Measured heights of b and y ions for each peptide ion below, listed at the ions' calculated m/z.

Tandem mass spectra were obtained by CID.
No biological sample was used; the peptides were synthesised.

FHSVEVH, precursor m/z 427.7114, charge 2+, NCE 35
156.0768	20	y1
255.1452	25	y2
285.1346	87	b2
285.6477	13	y5++
350.1767	18	b6++
354.1772	35	y6++
372.1666	8	b3
384.1878	3	y3
483.2562	10	y4
570.2882	100	y5
600.2776	20	b5
699.3461	13	b6

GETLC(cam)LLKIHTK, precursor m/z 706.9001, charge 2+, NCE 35
248.1605	16	y2
288.1190	13	b3
385.2194	35	y3
401.2031	10	b4
458.2520	3	b8++
498.3035	71	y4
506.8022	29	y8++
561.2337	13	b5
563.3443	29	y9++
583.3235	42	b10++
613.8681	100	y10++
626.3984	81	y5
633.8474	94	b11++
674.3178	42	b6
678.3894	23	y11++
739.4825	52	y6
787.4019	29	b7
852.5665	52	y7
915.4968	32	b8
1012.5972	68	y8
1028.5809	87	b9
1125.6813	10	y9
1165.6398	55	b10
1226.7289	6	y10
1266.6875	26	b11

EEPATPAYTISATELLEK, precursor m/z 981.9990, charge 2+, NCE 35
389.2395	1	y3
502.3235	2	y4
528.2300	9	b5
718.3876	5	y13++
732.4138	3	y6
768.9114	5	y14++
803.4509	4	y7
804.4300	1	y15++
852.9564	100	y16++
859.3832	4	b8
890.4829	11	y8
917.4777	3	y17++
960.4309	3	b9
1003.5670	5	y9
1073.5150	3	b10
1104.6146	13	y10
1160.5470	1	b11
1267.6780	6	y11
1338.7151	2	y12
1435.7679	71	y13
1536.8156	5	y14
1704.9054	1	y16

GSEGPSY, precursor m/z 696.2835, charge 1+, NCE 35
269.1132	8	y2
331.1248	1	b4
366.1660	100	y3
423.1874	84	y4
428.1776	5	b5
515.2096	52	b6
552.2300	67	y5
639.2620	3	y6

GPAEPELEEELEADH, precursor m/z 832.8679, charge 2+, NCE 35
342.1408	3	y3
355.1612	13	b4
471.1834	3	y4
581.2566	2	b6
584.2675	4	y5
655.7910	14	y11++
694.3406	5	b7
713.3101	4	y6
720.3123	3	y12++
755.8308	2	y13++
804.3572	5	y14++
823.3832	8	b8
842.3527	6	y7
952.4258	3	b9
971.3953	13	y8
1081.4684	3	b10
1084.4794	8	y9
1194.5525	4	b11
1213.5219	3	y10
1310.5747	100	y11
1323.5951	4	b12
1394.6322	2	b13
1439.6173	3	y12
1509.6592	9	b14
1510.6544	7	y13

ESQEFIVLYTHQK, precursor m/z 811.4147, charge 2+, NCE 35
275.1714	7	y2
345.1405	2	b3
395.2163	2	y6++
412.2303	13	y3
444.7505	2	y7++
474.1831	7	b4
501.2926	4	y8++
513.2780	37	y4
574.8268	9	y9++
621.2515	9	b5
639.3481	9	y10++
676.3413	70	y5
703.3774	11	y11++
734.3356	15	b6
738.3619	9	b12++
746.8934	28	y12++
789.4254	96	y6
833.4039	11	b7
888.4938	100	y7
946.4880	20	b8
1001.5778	48	y8
1109.5514	15	b9
1148.6462	35	y9
1210.5990	7	b10
1277.6888	13	y10
1347.6580	9	b11
1475.7166	11	b12

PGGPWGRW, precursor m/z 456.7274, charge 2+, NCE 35
155.0815	30	b2
205.0972	7	y1
212.1030	33	b3
302.6532	3	y4++
309.1557	4	b4
351.1795	39	y5++
354.6824	41	b7++
361.1983	5	y2
379.6903	41	y6++
408.2010	3	y7++
418.2197	64	y3
495.2350	17	b5
552.2565	3	b6
604.2991	33	y4
701.3518	60	y5
708.3576	11	b7
758.3733	89	y6
815.3947	100	y7

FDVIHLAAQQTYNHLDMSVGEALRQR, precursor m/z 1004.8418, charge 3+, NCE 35
362.1711	4	b3
475.2551	1	b4
572.3627	3	y4
573.8060	21	y10++
612.3140	13	b5
612.8222	4	b11++
631.3195	4	y11++
643.3998	3	y5
687.8616	2	y12++
725.3981	18	b6
751.3754	1	b13++
756.3910	5	y13++
796.4352	13	b7
813.4125	3	y14++
829.4639	2	y7
867.4723	10	b8
876.4468	2	b15++
894.9442	5	y15++
928.5323	2	y8
933.9603	2	b16++
945.4680	14	y16++
995.5309	6	b9
1009.4973	1	y17++
1015.5643	1	y9
1042.9966	3	b18++
1073.5265	20	y18++
1092.5308	3	b19++
1109.0450	51	y19++
1121.0415	1	b20++
1123.5895	3	b10
1144.5636	100	y20++
1146.6049	17	y10
1185.5627	4	b21++
1201.1057	66	y21++
1224.6372	2	b11
1261.6317	10	y11
1269.6351	47	y22++
1277.6234	2	b23++
1326.1771	3	y23++
1355.6740	3	b24++
1375.7114	2	y24++
1419.7032	3	b25++
1866.9133	3	b16